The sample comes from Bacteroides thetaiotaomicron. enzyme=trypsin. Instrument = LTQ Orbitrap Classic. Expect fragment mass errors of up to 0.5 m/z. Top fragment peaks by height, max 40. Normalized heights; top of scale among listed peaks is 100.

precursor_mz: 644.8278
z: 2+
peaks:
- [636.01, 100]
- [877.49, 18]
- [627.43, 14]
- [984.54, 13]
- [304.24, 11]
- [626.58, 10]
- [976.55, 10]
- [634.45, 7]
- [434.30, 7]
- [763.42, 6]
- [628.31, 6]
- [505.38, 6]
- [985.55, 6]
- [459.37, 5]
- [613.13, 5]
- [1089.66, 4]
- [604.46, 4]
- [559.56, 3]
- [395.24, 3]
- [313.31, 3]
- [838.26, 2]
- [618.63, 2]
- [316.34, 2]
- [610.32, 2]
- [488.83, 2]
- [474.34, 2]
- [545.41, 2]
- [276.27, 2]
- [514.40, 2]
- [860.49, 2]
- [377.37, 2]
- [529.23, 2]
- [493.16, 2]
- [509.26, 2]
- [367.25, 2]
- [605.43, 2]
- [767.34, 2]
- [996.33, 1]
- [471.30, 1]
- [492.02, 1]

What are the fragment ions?
276.27 (y2), 313.31 (b3), 377.37 (y3), 395.24 (b4-NH3), 434.30 (y4), 488.83 (y9^2+), 505.38 (y5), 545.41 (y10^2+), 627.43 (a6), 634.45 (y6), 636.01 (precursor-H2O^2+), 763.42 (y7), 877.49 (y8), 976.55 (y9), 1089.66 (y10)

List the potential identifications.
QAIVNEEAGTTR
Confidence: confident, 99%

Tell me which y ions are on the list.
y2, y3, y4, y5, y6, y7, y8, y9 and y10.